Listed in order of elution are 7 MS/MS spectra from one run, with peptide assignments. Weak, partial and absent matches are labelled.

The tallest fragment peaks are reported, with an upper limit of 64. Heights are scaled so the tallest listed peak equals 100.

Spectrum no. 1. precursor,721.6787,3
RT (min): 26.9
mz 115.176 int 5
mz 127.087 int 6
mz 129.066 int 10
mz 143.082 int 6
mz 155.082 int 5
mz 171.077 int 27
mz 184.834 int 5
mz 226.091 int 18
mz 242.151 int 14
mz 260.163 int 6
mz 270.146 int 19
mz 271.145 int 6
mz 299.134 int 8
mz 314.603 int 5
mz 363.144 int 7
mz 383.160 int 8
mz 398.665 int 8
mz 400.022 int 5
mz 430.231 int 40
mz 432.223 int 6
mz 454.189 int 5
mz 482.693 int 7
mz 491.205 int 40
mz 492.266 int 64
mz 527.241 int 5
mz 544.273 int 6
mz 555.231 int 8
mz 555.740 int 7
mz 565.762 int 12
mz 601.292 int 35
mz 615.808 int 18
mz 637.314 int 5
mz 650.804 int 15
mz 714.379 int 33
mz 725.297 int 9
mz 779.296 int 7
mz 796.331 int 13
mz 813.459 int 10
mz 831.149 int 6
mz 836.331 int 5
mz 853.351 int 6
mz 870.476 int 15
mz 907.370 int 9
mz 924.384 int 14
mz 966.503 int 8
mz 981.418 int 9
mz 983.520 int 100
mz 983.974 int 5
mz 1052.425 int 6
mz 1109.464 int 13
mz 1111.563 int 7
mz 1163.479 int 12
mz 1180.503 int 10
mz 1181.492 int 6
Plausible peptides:
1. GAP(ox)GPDGNNGAQGAP(ox)GVIGNP(ox)GP(ox)K - likely, 70%
Fragment assignments:
mz 115.176 int 5 ion unknown
mz 127.087 int 6 ion internal-GP-CO
mz 129.066 int 10 ion b2+
mz 143.082 int 6 ion internal-P(ox)G-CO
mz 155.082 int 5 ion internal-GP
mz 171.077 int 27 ion internal-P(ox)G
mz 184.834 int 5 ion unknown
mz 226.091 int 18 ion unknown
mz 242.151 int 14 ion y2-H2O+
mz 260.163 int 6 ion y2+
mz 270.146 int 19 ion internal-P(ox)GV
mz 271.145 int 6 ion unknown
mz 299.134 int 8 ion b4+
mz 314.603 int 5 ion unknown
mz 363.144 int 7 ion unknown
mz 383.160 int 8 ion internal-P(ox)GPD
mz 398.665 int 8 ion unknown
mz 400.022 int 5 ion unknown
mz 430.231 int 40 ion y4+
mz 432.223 int 6 ion unknown
mz 454.189 int 5 ion unknown
mz 482.693 int 7 ion unknown
mz 491.205 int 40 ion unknown
mz 492.266 int 64 ion y10++
mz 527.241 int 5 ion y5-NH3+
mz 544.273 int 6 ion y5+
mz 555.231 int 8 ion unknown
mz 555.740 int 7 ion unknown
mz 565.762 int 12 ion unknown
mz 601.292 int 35 ion y6+
mz 615.808 int 18 ion unknown
mz 637.314 int 5 ion unknown
mz 650.804 int 15 ion unknown
mz 714.379 int 33 ion y7+
mz 725.297 int 9 ion unknown
mz 779.296 int 7 ion b9-NH3+
mz 796.331 int 13 ion b9+
mz 813.459 int 10 ion y8+
mz 831.149 int 6 ion unknown
mz 836.331 int 5 ion b10-NH3+
mz 853.351 int 6 ion b10+
mz 870.476 int 15 ion y9+
mz 907.370 int 9 ion b11-NH3+
mz 924.384 int 14 ion b11+
mz 966.503 int 8 ion y10-NH3+
mz 981.418 int 9 ion unknown
mz 983.520 int 100 ion y10+
mz 983.974 int 5 ion unknown
mz 1052.425 int 6 ion b12+
mz 1109.464 int 13 ion b13+
mz 1111.563 int 7 ion y12+
mz 1163.479 int 12 ion b14-NH3+
mz 1180.503 int 10 ion b14+
mz 1181.492 int 6 ion unknown

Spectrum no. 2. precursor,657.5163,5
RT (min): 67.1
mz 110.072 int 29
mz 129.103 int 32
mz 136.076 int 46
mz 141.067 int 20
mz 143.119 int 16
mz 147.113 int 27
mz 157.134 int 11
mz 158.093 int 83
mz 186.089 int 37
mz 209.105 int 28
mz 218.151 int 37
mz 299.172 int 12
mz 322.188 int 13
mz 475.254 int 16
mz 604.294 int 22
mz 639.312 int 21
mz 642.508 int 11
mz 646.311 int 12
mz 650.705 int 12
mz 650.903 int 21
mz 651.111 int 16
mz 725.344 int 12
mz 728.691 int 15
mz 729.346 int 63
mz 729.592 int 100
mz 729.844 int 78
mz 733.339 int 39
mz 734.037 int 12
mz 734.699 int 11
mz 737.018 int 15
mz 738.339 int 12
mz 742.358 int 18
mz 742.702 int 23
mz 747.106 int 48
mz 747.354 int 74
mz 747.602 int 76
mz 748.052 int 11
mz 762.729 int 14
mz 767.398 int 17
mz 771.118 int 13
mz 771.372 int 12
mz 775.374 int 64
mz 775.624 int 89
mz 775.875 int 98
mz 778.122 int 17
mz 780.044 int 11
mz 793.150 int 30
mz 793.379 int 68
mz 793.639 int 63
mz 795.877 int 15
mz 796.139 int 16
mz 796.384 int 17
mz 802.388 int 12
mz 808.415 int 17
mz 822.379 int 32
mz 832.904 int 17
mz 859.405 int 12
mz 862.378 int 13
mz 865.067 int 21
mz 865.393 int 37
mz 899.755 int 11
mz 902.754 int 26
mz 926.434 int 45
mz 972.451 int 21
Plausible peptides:
1. NALAHALQSSRHDCDLLREQYEEEQEAK - probable, 90%
Fragment assignments:
mz 110.072 int 29 ion imm. H
mz 129.103 int 32 ion y1-H2O+
mz 136.076 int 46 ion imm. Y
mz 141.067 int 20 ion unknown
mz 143.119 int 16 ion unknown
mz 147.113 int 27 ion y1+
mz 157.134 int 11 ion unknown
mz 158.093 int 83 ion a2+
mz 186.089 int 37 ion b2+
mz 209.105 int 28 ion unknown
mz 218.151 int 37 ion y2+
mz 299.172 int 12 ion b3+
mz 322.188 int 13 ion internal-LAH
mz 475.254 int 16 ion y4+
mz 604.294 int 22 ion y5+
mz 639.312 int 21 ion unknown
mz 642.508 int 11 ion unknown
mz 646.311 int 12 ion unknown
mz 650.705 int 12 ion unknown
mz 650.903 int 21 ion unknown
mz 651.111 int 16 ion unknown
mz 725.344 int 12 ion unknown
mz 728.691 int 15 ion unknown
mz 729.346 int 63 ion unknown
mz 729.592 int 100 ion unknown
mz 729.844 int 78 ion unknown
mz 733.339 int 39 ion y6+
mz 734.037 int 12 ion unknown
mz 734.699 int 11 ion unknown
mz 737.018 int 15 ion unknown
mz 738.339 int 12 ion unknown
mz 742.358 int 18 ion unknown
mz 742.702 int 23 ion unknown
mz 747.106 int 48 ion unknown
mz 747.354 int 74 ion unknown
mz 747.602 int 76 ion unknown
mz 748.052 int 11 ion unknown
mz 762.729 int 14 ion unknown
mz 767.398 int 17 ion unknown
mz 771.118 int 13 ion unknown
mz 771.372 int 12 ion unknown
mz 775.374 int 64 ion unknown
mz 775.624 int 89 ion unknown
mz 775.875 int 98 ion unknown
mz 778.122 int 17 ion unknown
mz 780.044 int 11 ion unknown
mz 793.150 int 30 ion unknown
mz 793.379 int 68 ion unknown
mz 793.639 int 63 ion unknown
mz 795.877 int 15 ion unknown
mz 796.139 int 16 ion unknown
mz 796.384 int 17 ion unknown
mz 802.388 int 12 ion unknown
mz 808.415 int 17 ion unknown
mz 822.379 int 32 ion y20+++
mz 832.904 int 17 ion y13++
mz 859.405 int 12 ion unknown
mz 862.378 int 13 ion y7+
mz 865.067 int 21 ion y21+++
mz 865.393 int 37 ion unknown
mz 899.755 int 11 ion unknown
mz 902.754 int 26 ion y22+++
mz 926.434 int 45 ion y23+++
mz 972.451 int 21 ion unknown

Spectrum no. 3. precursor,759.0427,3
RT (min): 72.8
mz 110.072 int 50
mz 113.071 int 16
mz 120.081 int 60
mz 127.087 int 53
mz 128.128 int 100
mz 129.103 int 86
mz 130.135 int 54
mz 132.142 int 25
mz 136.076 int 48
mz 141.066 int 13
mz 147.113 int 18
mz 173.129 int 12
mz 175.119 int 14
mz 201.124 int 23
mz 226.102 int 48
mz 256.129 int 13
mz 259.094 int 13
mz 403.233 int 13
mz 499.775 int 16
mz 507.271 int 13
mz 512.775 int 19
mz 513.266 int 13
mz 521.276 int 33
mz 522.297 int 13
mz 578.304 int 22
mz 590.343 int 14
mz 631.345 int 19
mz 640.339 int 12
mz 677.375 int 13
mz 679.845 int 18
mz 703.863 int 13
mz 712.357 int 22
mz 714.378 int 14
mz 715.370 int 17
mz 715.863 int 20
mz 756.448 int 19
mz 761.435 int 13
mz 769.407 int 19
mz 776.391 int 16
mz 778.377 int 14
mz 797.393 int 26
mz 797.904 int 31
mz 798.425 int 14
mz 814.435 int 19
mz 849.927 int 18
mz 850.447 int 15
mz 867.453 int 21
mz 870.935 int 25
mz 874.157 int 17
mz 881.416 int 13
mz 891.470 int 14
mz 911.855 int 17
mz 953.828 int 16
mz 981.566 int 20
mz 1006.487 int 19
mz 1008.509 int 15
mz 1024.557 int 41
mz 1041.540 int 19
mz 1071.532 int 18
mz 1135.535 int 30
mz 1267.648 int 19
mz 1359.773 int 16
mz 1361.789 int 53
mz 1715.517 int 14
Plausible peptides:
1. LSNGYFYYNEPLHSFPK(carb)R - likely, 70%
Fragment assignments:
mz 110.072 int 50 ion imm. H
mz 113.071 int 16 ion unknown
mz 120.081 int 60 ion imm. F
mz 127.087 int 53 ion unknown
mz 128.128 int 100 ion unknown
mz 129.103 int 86 ion unknown
mz 130.135 int 54 ion unknown
mz 132.142 int 25 ion unknown
mz 136.076 int 48 ion imm. Y
mz 141.066 int 13 ion unknown
mz 147.113 int 18 ion unknown
mz 173.129 int 12 ion a2+
mz 175.119 int 14 ion y1+
mz 201.124 int 23 ion b2+
mz 226.102 int 48 ion unknown
mz 256.129 int 13 ion unknown
mz 259.094 int 13 ion unknown
mz 403.233 int 13 ion unknown
mz 499.775 int 16 ion unknown
mz 507.271 int 13 ion unknown
mz 512.775 int 19 ion unknown
mz 513.266 int 13 ion unknown
mz 521.276 int 33 ion unknown
mz 522.297 int 13 ion unknown
mz 578.304 int 22 ion unknown
mz 590.343 int 14 ion y4+
mz 631.345 int 19 ion unknown
mz 640.339 int 12 ion unknown
mz 677.375 int 13 ion y5+
mz 679.845 int 18 ion unknown
mz 703.863 int 13 ion unknown
mz 712.357 int 22 ion unknown
mz 714.378 int 14 ion unknown
mz 715.370 int 17 ion unknown
mz 715.863 int 20 ion y11++
mz 756.448 int 19 ion unknown
mz 761.435 int 13 ion unknown
mz 769.407 int 19 ion unknown
mz 776.391 int 16 ion unknown
mz 778.377 int 14 ion unknown
mz 797.393 int 26 ion y12++
mz 797.904 int 31 ion unknown
mz 798.425 int 14 ion unknown
mz 814.435 int 19 ion y6+
mz 849.927 int 18 ion unknown
mz 850.447 int 15 ion unknown
mz 867.453 int 21 ion unknown
mz 870.935 int 25 ion y13++
mz 874.157 int 17 ion unknown
mz 881.416 int 13 ion unknown
mz 891.470 int 14 ion unknown
mz 911.855 int 17 ion unknown
mz 953.828 int 16 ion unknown
mz 981.566 int 20 ion unknown
mz 1006.487 int 19 ion unknown
mz 1008.509 int 15 ion unknown
mz 1024.557 int 41 ion unknown
mz 1041.540 int 19 ion unknown
mz 1071.532 int 18 ion unknown
mz 1135.535 int 30 ion unknown
mz 1267.648 int 19 ion y10+
mz 1359.773 int 16 ion unknown
mz 1361.789 int 53 ion unknown
mz 1715.517 int 14 ion unknown

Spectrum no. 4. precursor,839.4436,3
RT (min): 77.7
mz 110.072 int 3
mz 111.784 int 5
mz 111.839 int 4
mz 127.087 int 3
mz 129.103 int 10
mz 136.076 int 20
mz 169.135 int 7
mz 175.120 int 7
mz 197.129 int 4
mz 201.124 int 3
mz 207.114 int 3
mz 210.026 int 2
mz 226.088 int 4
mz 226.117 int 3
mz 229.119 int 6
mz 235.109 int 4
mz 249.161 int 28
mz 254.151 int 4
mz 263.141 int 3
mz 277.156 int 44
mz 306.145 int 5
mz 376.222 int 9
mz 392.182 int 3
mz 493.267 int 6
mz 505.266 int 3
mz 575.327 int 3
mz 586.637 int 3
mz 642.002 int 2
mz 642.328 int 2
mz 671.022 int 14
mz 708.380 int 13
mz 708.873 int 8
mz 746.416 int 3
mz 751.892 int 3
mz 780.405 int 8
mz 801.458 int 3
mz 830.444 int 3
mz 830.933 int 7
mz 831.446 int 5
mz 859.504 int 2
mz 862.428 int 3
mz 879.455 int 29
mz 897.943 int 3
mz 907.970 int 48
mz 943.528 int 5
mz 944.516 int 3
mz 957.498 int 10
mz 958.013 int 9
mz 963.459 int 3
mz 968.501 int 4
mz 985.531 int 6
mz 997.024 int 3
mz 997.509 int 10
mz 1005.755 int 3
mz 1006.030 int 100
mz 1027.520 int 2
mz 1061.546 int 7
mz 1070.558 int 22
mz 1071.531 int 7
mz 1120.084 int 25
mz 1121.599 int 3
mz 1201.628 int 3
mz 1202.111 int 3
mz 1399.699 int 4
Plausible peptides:
1. LYVEPVGPTGSPGYIPSPEMIRR selected as M+1 - confident, 99%
Fragment assignments:
mz 110.072 int 3 ion unknown
mz 111.784 int 5 ion unknown
mz 111.839 int 4 ion unknown
mz 127.087 int 3 ion unknown
mz 129.103 int 10 ion unknown
mz 136.076 int 20 ion imm. Y
mz 169.135 int 7 ion internal-PV-CO
mz 175.120 int 7 ion y1+
mz 197.129 int 4 ion internal-PV
mz 201.124 int 3 ion internal-VE-CO
mz 207.114 int 3 ion unknown
mz 210.026 int 2 ion unknown
mz 226.088 int 4 ion unknown
mz 226.117 int 3 ion unknown
mz 229.119 int 6 ion internal-VE
mz 235.109 int 4 ion unknown
mz 249.161 int 28 ion a2+
mz 254.151 int 4 ion internal-PVG
mz 263.141 int 3 ion internal-YV
mz 277.156 int 44 ion b2+
mz 306.145 int 5 ion unknown
mz 376.222 int 9 ion b3+
mz 392.182 int 3 ion internal-YVE
mz 493.267 int 6 ion y8++
mz 505.266 int 3 ion b4+
mz 575.327 int 3 ion unknown
mz 586.637 int 3 ion unknown
mz 642.002 int 2 ion unknown
mz 642.328 int 2 ion unknown
mz 671.022 int 14 ion unknown
mz 708.380 int 13 ion y12++
mz 708.873 int 8 ion unknown
mz 746.416 int 3 ion unknown
mz 751.892 int 3 ion y13++
mz 780.405 int 8 ion y14++
mz 801.458 int 3 ion unknown
mz 830.444 int 3 ion unknown
mz 830.933 int 7 ion y15++
mz 831.446 int 5 ion unknown
mz 859.504 int 2 ion unknown
mz 862.428 int 3 ion unknown
mz 879.455 int 29 ion y16++
mz 897.943 int 3 ion unknown
mz 907.970 int 48 ion y17++
mz 943.528 int 5 ion unknown
mz 944.516 int 3 ion unknown
mz 957.498 int 10 ion y18++
mz 958.013 int 9 ion unknown
mz 963.459 int 3 ion unknown
mz 968.501 int 4 ion y8-NH3+
mz 985.531 int 6 ion y8+
mz 997.024 int 3 ion y19-H2O++
mz 997.509 int 10 ion y19-NH3++
mz 1005.755 int 3 ion unknown
mz 1006.030 int 100 ion y19++
mz 1027.520 int 2 ion unknown
mz 1061.546 int 7 ion y20-H2O++
mz 1070.558 int 22 ion y20++
mz 1071.531 int 7 ion unknown
mz 1120.084 int 25 ion y21++
mz 1121.599 int 3 ion unknown
mz 1201.628 int 3 ion y22++
mz 1202.111 int 3 ion unknown
mz 1399.699 int 4 ion b14-H2O+

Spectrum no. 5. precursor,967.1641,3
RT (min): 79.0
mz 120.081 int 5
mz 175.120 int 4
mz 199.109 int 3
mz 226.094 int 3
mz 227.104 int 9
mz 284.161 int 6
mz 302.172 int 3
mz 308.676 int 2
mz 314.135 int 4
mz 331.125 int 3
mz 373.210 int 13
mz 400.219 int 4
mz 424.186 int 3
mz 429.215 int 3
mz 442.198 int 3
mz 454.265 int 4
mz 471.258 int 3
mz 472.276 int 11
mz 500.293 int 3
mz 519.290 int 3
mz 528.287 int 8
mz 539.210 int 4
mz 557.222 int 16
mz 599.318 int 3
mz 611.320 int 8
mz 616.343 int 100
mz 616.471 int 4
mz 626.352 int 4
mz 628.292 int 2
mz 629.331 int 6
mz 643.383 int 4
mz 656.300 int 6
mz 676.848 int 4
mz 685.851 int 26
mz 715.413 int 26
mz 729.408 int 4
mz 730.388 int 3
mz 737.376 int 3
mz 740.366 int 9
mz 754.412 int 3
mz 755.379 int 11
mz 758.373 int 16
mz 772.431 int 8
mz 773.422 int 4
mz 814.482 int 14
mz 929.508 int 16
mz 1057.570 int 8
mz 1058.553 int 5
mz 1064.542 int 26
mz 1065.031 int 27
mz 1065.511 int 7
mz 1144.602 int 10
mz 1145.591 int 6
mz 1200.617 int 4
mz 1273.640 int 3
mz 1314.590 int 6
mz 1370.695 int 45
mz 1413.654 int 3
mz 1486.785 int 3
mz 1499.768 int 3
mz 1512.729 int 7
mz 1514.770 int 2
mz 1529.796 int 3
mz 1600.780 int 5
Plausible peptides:
1. STLAVK(carb)EPPSFVTEPESQDVVPGSTVR - probable, 90%
Fragment assignments:
mz 120.081 int 5 ion imm. F
mz 175.120 int 4 ion y1+
mz 199.109 int 3 ion internal-EP-CO
mz 226.094 int 3 ion unknown
mz 227.104 int 9 ion internal-EP
mz 284.161 int 6 ion b3-H2O+
mz 302.172 int 3 ion b3+
mz 308.676 int 2 ion y6++
mz 314.135 int 4 ion internal-PES
mz 331.125 int 3 ion internal-SQD
mz 373.210 int 13 ion b4+
mz 400.219 int 4 ion internal-VK(carb)E
mz 424.186 int 3 ion unknown
mz 429.215 int 3 ion internal-PPSF
mz 442.198 int 3 ion internal-PESQ
mz 454.265 int 4 ion b5-H2O+
mz 471.258 int 3 ion internal-AVK(carb)E
mz 472.276 int 11 ion b5+
mz 500.293 int 3 ion unknown
mz 519.290 int 3 ion y5+
mz 528.287 int 8 ion internal-PPSFV
mz 539.210 int 4 ion unknown
mz 557.222 int 16 ion internal-PESQD
mz 599.318 int 3 ion y6-NH3+
mz 611.320 int 8 ion unknown
mz 616.343 int 100 ion y6+
mz 616.471 int 4 ion unknown
mz 626.352 int 4 ion b6-NH3+
mz 628.292 int 2 ion unknown
mz 629.331 int 6 ion internal-PPSFVT
mz 643.383 int 4 ion b6+
mz 656.300 int 6 ion unknown
mz 676.848 int 4 ion y13-H2O++
mz 685.851 int 26 ion y13++
mz 715.413 int 26 ion y7+
mz 729.408 int 4 ion unknown
mz 730.388 int 3 ion unknown
mz 737.376 int 3 ion unknown
mz 740.366 int 9 ion unknown
mz 754.412 int 3 ion b7-H2O+
mz 755.379 int 11 ion unknown
mz 758.373 int 16 ion unknown
mz 772.431 int 8 ion b7+
mz 773.422 int 4 ion unknown
mz 814.482 int 14 ion y8+
mz 929.508 int 16 ion y9+
mz 1057.570 int 8 ion y10+
mz 1058.553 int 5 ion unknown
mz 1064.542 int 26 ion y20++
mz 1065.031 int 27 ion unknown
mz 1065.511 int 7 ion unknown
mz 1144.602 int 10 ion y11+
mz 1145.591 int 6 ion unknown
mz 1200.617 int 4 ion unknown
mz 1273.640 int 3 ion y12+
mz 1314.590 int 6 ion unknown
mz 1370.695 int 45 ion y13+
mz 1413.654 int 3 ion unknown
mz 1486.785 int 3 ion unknown
mz 1499.768 int 3 ion unknown
mz 1512.729 int 7 ion unknown
mz 1514.770 int 2 ion unknown
mz 1529.796 int 3 ion b14+
mz 1600.780 int 5 ion y15+

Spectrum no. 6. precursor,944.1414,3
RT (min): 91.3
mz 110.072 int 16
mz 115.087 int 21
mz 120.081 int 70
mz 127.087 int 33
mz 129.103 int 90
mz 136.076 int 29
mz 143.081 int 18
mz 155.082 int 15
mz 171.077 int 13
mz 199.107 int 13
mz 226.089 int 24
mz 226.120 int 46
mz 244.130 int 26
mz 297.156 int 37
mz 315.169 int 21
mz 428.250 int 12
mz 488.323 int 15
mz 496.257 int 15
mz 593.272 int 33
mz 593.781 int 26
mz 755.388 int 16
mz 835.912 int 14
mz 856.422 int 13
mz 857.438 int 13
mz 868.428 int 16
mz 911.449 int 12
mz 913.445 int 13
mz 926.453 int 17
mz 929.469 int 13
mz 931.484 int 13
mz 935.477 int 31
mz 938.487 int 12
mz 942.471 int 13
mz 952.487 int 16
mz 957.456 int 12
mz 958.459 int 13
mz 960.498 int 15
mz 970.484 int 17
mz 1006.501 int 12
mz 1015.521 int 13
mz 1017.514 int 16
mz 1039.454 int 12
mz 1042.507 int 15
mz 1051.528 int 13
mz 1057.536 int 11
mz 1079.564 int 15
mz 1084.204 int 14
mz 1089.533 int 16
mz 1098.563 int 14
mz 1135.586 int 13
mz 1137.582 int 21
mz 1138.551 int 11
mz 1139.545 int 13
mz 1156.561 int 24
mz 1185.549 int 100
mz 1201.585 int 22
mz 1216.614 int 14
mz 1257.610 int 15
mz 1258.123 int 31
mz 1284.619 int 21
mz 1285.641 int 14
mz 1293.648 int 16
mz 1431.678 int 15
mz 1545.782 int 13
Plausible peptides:
1. AATALEEDQN(deam)IKLFVPMSDMKWYK selected as M+1 - likely, 70%
2. AATALEEDQ(deam)NIKLFVPMSDMKWYK selected as M+1 - unlikely, 15%
Fragment assignments (first sequence):
mz 110.072 int 16 ion unknown
mz 115.087 int 21 ion a2+
mz 120.081 int 70 ion imm. F
mz 127.087 int 33 ion unknown
mz 129.103 int 90 ion y1-H2O+
mz 136.076 int 29 ion imm. Y
mz 143.081 int 18 ion b2+
mz 155.082 int 15 ion unknown
mz 171.077 int 13 ion unknown
mz 199.107 int 13 ion unknown
mz 226.089 int 24 ion unknown
mz 226.120 int 46 ion b3-H2O+
mz 244.130 int 26 ion b3+
mz 297.156 int 37 ion b4-H2O+
mz 315.169 int 21 ion b4+
mz 428.250 int 12 ion b5+
mz 488.323 int 15 ion internal-KLFV
mz 496.257 int 15 ion y3+
mz 593.272 int 33 ion y9++
mz 593.781 int 26 ion unknown
mz 755.388 int 16 ion y5+
mz 835.912 int 14 ion unknown
mz 856.422 int 13 ion unknown
mz 857.438 int 13 ion unknown
mz 868.428 int 16 ion unknown
mz 911.449 int 12 ion unknown
mz 913.445 int 13 ion unknown
mz 926.453 int 17 ion unknown
mz 929.469 int 13 ion unknown
mz 931.484 int 13 ion unknown
mz 935.477 int 31 ion unknown
mz 938.487 int 12 ion unknown
mz 942.471 int 13 ion y15-NH3++
mz 952.487 int 16 ion unknown
mz 957.456 int 12 ion y7+
mz 958.459 int 13 ion y7+ M+1
mz 960.498 int 15 ion unknown
mz 970.484 int 17 ion unknown
mz 1006.501 int 12 ion y16-NH3++
mz 1015.521 int 13 ion unknown
mz 1017.514 int 16 ion unknown
mz 1039.454 int 12 ion unknown
mz 1042.507 int 15 ion unknown
mz 1051.528 int 13 ion unknown
mz 1057.536 int 11 ion unknown
mz 1079.564 int 15 ion unknown
mz 1084.204 int 14 ion unknown
mz 1089.533 int 16 ion unknown
mz 1098.563 int 14 ion unknown
mz 1135.586 int 13 ion unknown
mz 1137.582 int 21 ion unknown
mz 1138.551 int 11 ion unknown
mz 1139.545 int 13 ion unknown
mz 1156.561 int 24 ion unknown
mz 1185.549 int 100 ion y9+
mz 1201.585 int 22 ion y19++
mz 1216.614 int 14 ion unknown
mz 1257.610 int 15 ion unknown
mz 1258.123 int 31 ion y20++
mz 1284.619 int 21 ion y10+
mz 1285.641 int 14 ion b12+
mz 1293.648 int 16 ion y21++
mz 1431.678 int 15 ion y11+
mz 1545.782 int 13 ion b14+

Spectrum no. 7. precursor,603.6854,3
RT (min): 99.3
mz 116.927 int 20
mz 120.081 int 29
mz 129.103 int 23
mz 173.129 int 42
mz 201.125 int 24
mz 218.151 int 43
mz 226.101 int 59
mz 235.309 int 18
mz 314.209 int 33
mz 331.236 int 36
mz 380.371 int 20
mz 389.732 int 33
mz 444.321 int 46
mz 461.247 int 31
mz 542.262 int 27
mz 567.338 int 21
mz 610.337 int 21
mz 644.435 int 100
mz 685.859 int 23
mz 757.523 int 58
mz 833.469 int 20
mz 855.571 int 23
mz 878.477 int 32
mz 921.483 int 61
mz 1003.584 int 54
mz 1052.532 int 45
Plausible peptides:
1. TK(carb)IHSPVDMLSILLAK - probable, 90%
Fragment assignments:
mz 116.927 int 20 ion unknown
mz 120.081 int 29 ion unknown
mz 129.103 int 23 ion y1-H2O+
mz 173.129 int 42 ion unknown
mz 201.125 int 24 ion y2-NH3+
mz 218.151 int 43 ion y2+
mz 226.101 int 59 ion unknown
mz 235.309 int 18 ion unknown
mz 314.209 int 33 ion y3-NH3+
mz 331.236 int 36 ion y3+
mz 380.371 int 20 ion unknown
mz 389.732 int 33 ion unknown
mz 444.321 int 46 ion y4+
mz 461.247 int 31 ion b8++
mz 542.262 int 27 ion unknown
mz 567.338 int 21 ion unknown
mz 610.337 int 21 ion b5+
mz 644.435 int 100 ion y6+
mz 685.859 int 23 ion unknown
mz 757.523 int 58 ion y7+
mz 833.469 int 20 ion unknown
mz 855.571 int 23 ion unknown
mz 878.477 int 32 ion unknown
mz 921.483 int 61 ion b8+
mz 1003.584 int 54 ion y9+
mz 1052.532 int 45 ion b9+

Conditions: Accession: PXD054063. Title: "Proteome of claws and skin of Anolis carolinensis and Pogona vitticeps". Species in the dataset: Anolis carolinensis and Pogona vitticeps. Tissue lysed in urea/thiourea/CHAPSO/DTT at 70 °C, homogenized, reduced, alkylated, SP3 bead cleanup, trypsin/LysC digestion, SPE; nano-LC Ultimate 3000 with Orbitrap Exploris 480 and FAIMS. Experimental condition: material: back skin. Proteins were proteolysed with trypsin. Recorded with HCD fragmentation (instrument: Orbitrap Exploris 480).